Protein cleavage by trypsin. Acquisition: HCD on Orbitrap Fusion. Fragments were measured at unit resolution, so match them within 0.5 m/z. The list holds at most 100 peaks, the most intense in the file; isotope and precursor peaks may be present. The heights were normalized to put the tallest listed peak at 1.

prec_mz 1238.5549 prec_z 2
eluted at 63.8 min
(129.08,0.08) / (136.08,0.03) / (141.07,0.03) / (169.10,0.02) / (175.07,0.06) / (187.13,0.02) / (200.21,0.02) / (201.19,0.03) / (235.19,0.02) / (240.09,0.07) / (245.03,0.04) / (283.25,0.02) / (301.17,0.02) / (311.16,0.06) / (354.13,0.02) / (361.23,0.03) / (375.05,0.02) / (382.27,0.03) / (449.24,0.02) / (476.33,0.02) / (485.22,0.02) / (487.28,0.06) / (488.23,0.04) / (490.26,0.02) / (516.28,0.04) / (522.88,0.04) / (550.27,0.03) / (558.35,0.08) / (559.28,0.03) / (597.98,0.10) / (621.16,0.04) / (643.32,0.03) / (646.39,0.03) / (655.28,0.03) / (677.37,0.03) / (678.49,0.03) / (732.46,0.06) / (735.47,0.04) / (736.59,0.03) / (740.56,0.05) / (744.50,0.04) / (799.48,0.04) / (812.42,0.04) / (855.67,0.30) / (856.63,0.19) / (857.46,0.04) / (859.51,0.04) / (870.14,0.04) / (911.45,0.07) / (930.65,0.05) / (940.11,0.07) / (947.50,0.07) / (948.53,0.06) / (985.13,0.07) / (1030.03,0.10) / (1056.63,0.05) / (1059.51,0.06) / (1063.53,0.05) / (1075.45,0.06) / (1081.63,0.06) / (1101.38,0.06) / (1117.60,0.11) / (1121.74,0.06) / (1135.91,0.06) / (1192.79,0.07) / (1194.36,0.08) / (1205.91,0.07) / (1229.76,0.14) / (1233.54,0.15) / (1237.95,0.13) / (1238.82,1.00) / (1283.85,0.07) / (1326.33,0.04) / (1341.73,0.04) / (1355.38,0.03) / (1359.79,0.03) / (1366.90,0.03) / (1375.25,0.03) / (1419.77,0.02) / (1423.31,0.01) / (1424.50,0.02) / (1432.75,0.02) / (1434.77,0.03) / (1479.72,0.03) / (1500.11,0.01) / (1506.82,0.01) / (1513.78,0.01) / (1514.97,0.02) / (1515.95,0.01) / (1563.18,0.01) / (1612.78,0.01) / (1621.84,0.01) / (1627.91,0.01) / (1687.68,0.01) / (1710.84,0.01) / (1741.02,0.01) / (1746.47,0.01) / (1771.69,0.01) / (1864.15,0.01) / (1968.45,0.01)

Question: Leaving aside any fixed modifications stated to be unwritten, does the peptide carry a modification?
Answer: No.

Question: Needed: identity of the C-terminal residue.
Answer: Arginine [R].

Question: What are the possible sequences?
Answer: SFFTDGSLDSWGTSEDADAPSKR, 99%

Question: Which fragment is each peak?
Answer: 1233.54 (y12); 1229.76 (precursor-H2O 2+); 558.35 (y5); 940.11 (y18 2+); 911.45 (y17 2+); 175.07 (y1); 1121.74 (y21 2+); 1075.45 (y10); 487.28 (y4); 859.51 (y8); 744.50 (y7); 559.28 (y5 iso1); 655.28 (b6); 382.27 (b3); 235.19 (b2); 354.13 (a3); 1419.77 (y13); 1506.82 (y14); 1621.84 (y15)

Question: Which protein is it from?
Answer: Rho GTPase-activating protein 23 (Arhgap23, Q69ZH9), residues 649 to 671.

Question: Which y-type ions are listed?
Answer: y1, y4, y5, y7, y8, y10, y12, y13, y14, y15, y17, y18 and y21.

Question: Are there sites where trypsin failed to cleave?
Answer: The enzyme failed to cut after K22, giving a count of 1.